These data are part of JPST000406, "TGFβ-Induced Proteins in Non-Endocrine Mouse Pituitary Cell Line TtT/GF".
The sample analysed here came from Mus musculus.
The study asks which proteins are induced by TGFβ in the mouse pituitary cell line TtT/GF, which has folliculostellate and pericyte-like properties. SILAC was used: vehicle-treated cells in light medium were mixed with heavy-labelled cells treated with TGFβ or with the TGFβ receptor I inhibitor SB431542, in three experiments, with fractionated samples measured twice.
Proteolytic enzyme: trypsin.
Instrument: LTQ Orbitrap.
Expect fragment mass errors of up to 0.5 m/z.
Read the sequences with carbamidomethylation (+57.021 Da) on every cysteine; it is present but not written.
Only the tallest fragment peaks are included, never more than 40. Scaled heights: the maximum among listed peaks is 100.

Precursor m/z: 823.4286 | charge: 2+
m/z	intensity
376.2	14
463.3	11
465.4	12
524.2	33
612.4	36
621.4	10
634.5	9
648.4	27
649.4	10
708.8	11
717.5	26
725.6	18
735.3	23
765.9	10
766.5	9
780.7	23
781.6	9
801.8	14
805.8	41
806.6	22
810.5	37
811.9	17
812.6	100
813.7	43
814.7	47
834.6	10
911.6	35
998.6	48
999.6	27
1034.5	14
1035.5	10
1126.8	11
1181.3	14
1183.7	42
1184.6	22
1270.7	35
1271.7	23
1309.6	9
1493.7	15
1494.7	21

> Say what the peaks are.
y4	465.4
y5 +F	612.4
y6 +L	725.6
y7 +S	812.6
y8 +V	911.6
y9 +S	998.6
y10 +Q	1126.8
y11 +G	1183.7
y12 +S	1270.7
y13++ +Y	717.5
y14++ +P	765.9
b3 +DPY	376.2
b4 +S	463.3
b6 +GQ	648.4
b7 +S	735.3
b10 +VSL	1034.5
b12 +FQ	1309.6
b14 +AL	1493.7
precursor-H2O++	814.7
b6 iso1	649.4
y7 iso1	813.7
y9 iso1	999.6
b10 iso1	1035.5
y11 iso1	1184.6
y12 iso1	1271.7

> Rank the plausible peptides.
{"DPYSGQSVSLFQALK[+6.0201]": "very strong, 99%"}

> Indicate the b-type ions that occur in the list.
b3, b4, b6, b7, b10, b12 and b14.

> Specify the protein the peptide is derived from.
Plectin (Plec, Q9QXS1), residues 3251 to 3265.

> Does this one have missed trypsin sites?
None.